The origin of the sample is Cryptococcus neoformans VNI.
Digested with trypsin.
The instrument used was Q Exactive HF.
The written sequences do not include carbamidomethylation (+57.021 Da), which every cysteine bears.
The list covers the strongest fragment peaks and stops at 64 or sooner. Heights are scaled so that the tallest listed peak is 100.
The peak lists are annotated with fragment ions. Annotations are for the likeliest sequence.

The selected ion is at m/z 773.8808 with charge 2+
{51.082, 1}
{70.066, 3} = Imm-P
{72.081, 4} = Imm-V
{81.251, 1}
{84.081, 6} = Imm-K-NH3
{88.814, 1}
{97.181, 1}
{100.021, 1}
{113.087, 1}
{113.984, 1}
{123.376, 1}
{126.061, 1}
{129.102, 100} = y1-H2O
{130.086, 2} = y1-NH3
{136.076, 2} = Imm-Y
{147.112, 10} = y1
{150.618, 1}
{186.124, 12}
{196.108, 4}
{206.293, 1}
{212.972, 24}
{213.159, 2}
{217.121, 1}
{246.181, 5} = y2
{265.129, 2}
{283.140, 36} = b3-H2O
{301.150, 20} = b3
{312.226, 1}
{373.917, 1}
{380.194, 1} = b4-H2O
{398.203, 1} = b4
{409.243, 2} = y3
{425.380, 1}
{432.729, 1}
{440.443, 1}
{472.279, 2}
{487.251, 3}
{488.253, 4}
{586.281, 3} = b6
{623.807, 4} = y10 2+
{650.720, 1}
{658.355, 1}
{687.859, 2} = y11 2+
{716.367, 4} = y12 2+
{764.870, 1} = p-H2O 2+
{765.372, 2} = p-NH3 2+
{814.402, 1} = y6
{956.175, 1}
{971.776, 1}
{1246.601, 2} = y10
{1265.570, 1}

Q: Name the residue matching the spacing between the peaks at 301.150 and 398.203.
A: The interval measures 97.053 and matches proline (P), residue mass 97.053.

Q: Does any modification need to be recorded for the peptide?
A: None to report.

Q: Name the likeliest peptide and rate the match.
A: DGKPSTFYQNYVK
Estimated probability: 99%
Other possibilities: nothing close

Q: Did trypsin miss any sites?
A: Zero missed sites.

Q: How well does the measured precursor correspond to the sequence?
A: Referenced to the computed m/z of 773.8805, the error is +0.4 ppm.

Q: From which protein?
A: NAD-specific glutamate dehydrogenase (CNAG_00879, J9VU39), residues 920 to 932.

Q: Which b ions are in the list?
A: b3, b4 and b6.